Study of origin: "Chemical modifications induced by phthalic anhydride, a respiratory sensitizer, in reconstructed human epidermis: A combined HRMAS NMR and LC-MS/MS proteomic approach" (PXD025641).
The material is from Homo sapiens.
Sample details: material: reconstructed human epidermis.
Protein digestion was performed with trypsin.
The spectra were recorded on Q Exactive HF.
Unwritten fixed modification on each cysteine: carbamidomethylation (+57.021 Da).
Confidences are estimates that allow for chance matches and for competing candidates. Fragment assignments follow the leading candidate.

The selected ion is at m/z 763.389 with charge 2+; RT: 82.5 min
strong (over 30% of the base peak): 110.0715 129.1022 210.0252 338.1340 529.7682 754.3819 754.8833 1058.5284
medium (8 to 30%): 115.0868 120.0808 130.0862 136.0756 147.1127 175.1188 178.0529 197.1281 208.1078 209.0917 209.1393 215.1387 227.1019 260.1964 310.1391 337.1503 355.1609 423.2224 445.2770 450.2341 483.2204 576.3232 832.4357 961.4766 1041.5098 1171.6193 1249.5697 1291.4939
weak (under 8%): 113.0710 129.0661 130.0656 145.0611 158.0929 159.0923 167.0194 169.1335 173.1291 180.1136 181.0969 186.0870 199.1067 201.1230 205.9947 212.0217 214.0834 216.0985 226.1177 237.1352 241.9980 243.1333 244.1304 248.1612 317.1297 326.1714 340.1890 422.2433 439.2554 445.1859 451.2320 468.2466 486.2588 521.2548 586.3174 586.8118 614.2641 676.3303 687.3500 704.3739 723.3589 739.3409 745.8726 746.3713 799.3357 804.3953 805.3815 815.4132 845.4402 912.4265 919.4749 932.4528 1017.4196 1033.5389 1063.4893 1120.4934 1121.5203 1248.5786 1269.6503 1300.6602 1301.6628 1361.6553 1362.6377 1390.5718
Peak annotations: y1 +K 147.1127, y2 +L 260.1964, y4 +GQ 445.2770, y5 +M 576.3232, y6 +Q 704.3739, y7 +Q 832.4357, y8 +E 961.4766, y9 +P 1058.5284, y9(2+) 529.7682, y10 +L 1171.6193, y10(2+) 586.3174, y11 +E 1300.6602, b2 +QP 226.1177, b3 +E 355.1609, b4 +L 468.2466, y1-H2O 129.1022, y1-NH3 130.0862, y6-NH3 687.3500, y7-NH3 815.4132, y9-NH3 1041.5098, y9-NH3(2+) 521.2548, b2-H2O 208.1078, b2-NH3 209.0917, b3-H2O 337.1503, b3-NH3 338.1340, b4-H2O 450.2341, b6-H2O 676.3303, b7-H2O 804.3953, b7-NH3 805.3815, b8-H2O 932.4528, b9-H2O 1063.4893, b11-H2O 1248.5786, b12-H2O 1361.6553, b12-NH3 1362.6377, precursor-H2O(2+) 754.3819, precursor-NH3(2+) 754.8833, int. GQ-CO 158.0929, int. GQ 186.0870, int. PE-CO 199.1067, int. EL-CO 215.1387, int. PE 227.1019, int. EL 243.1333, int. QMG 317.1297, int. PEL 340.1890, int. QQMG 445.1859, int. PEQQ 483.2204, int. PEQQM 614.2641, y11 isotope 1301.6628
Peptide: QPELPEQQMGQLK [very high, 99%]
Mods: none
Molecular formula: C65H108N18O22S
Source protein: Involucrin (IVL, P07476)
Order taken from the database: Q1-P2, G10-Q11